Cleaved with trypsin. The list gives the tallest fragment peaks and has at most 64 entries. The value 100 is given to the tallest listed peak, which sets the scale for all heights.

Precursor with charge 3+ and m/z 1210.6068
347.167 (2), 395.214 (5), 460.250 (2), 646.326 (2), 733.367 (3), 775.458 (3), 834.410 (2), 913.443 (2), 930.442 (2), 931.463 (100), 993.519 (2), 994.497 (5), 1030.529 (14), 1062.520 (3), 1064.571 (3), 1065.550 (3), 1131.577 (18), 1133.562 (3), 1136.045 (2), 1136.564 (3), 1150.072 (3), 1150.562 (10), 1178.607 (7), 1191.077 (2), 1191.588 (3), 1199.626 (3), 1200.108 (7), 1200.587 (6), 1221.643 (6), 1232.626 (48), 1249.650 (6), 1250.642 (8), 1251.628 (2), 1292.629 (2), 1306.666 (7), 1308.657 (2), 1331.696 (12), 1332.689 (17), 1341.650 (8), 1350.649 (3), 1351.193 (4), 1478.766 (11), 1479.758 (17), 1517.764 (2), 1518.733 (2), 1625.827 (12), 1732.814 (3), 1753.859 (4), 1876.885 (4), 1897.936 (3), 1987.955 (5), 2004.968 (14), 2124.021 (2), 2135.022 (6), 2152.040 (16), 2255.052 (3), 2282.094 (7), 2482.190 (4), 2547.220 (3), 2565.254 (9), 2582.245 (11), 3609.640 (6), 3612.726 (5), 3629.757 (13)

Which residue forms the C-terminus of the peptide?
Arginine, i.e. R.

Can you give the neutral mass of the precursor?
Result 3628.799 Da; calc: (m/z − 1.00728) × 3.

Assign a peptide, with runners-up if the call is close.
1) HTRPGLLSMANAGPNTNGSQFFVTTVPTSWLDGR: 99%

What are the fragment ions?
ion	m/z
y(3)	347.167
b(3)	395.214
y(4)	460.250
y(5)	646.326
y(6)	733.367
b(7)	775.458
y(7)	834.410
y(8)-H2O	913.443
b(19)-NH3²⁺	930.442
y(8)	931.463
b(9)	993.519
y(9)	1030.529
b(10)	1064.571
y(10)	1131.577
b(11)	1178.607
y(22)²⁺	1191.077
y(22)²⁺ M+1	1191.588
y(11)	1232.626
b(12)	1249.650
b(13)	1306.666
y(12)	1331.696
y(12) M+1	1332.689
b(26)-NH3²⁺	1341.650
y(13)	1478.766
y(13) M+1	1479.758
b(15)	1517.764
y(14)	1625.827
y(17)	1897.936
b(20)-NH3	1987.955
b(20)	2004.968
b(21)-NH3	2135.022
b(21)	2152.040
b(22)-NH3	2282.094
b(24)-NH3	2482.190
b(25)-H2O	2582.245

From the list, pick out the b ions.
b3, b7, b9, b10, b11, b12, b13, b15, b20 and b21.

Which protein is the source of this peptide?
Peptidyl-prolyl cis-trans isomerase (SMACR_01404, A0A8S8ZUD7), residues 147 to 180.

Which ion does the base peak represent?
The peak at m/z 931.463 comes from y(8), that is, the last 8 residues (PTSWLDGR), charge 1+.